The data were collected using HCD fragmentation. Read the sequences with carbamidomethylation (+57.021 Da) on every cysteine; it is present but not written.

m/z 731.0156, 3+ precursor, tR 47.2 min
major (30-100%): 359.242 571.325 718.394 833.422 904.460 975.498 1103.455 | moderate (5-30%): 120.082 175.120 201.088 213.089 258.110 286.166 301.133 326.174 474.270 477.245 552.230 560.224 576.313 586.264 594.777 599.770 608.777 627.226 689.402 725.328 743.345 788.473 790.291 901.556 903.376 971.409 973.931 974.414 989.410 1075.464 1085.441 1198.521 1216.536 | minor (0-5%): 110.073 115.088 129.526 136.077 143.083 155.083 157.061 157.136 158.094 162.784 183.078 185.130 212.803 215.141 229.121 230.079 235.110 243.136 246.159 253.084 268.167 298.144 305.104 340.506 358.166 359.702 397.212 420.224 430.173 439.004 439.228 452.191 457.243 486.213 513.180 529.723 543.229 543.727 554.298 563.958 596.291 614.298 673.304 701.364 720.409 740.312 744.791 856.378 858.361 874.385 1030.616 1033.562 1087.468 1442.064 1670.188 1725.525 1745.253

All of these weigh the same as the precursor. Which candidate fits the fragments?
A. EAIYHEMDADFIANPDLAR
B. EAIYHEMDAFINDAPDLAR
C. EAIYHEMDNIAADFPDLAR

Candidate C, EAIYHEMDNIAADFPDLAR.

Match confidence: 0.99
Ion assignments:
imm(H) 110.073
internal AA-CO 115.088
imm(F) 120.082
imm(Y) 136.077
internal AA 143.083
internal AI-CO 157.136
y(1)-NH3 158.094
y(1) 175.120
b(2)-H2O 183.078
internal AI 185.130
b(2) 201.088
internal PD 213.089
internal DL 229.121
internal DN 230.079
y(2) 246.159
internal AAD 258.110
y(5) 2+ 286.166
internal YH 301.133
internal PDL 326.174
y(3) 359.242
y(6) 2+ 359.702
internal PDLA 397.212
internal YHE 430.173
y(4)-NH3 457.243
y(4) 474.270
internal HEMD 513.180
b(9)-H2O 2+ 543.229
b(9) 2+ 552.230
y(5)-NH3 554.298
y(5) 571.325
b(5)-H2O 596.291
b(10)-H2O 2+ 599.770
b(10) 2+ 608.777
b(5) 614.298
y(6)-NH3 701.364
y(6) 718.394
b(6) 743.345
y(7) 833.422
b(7)-H2O 856.378
b(7) 874.385
y(8) 904.460
b(8)-H2O 971.409
y(9) 975.498
b(8) 989.410
a(9) 1075.464
b(9)-H2O 1085.441
b(9) 1103.455
b(10)-H2O 1198.521
b(10) 1216.536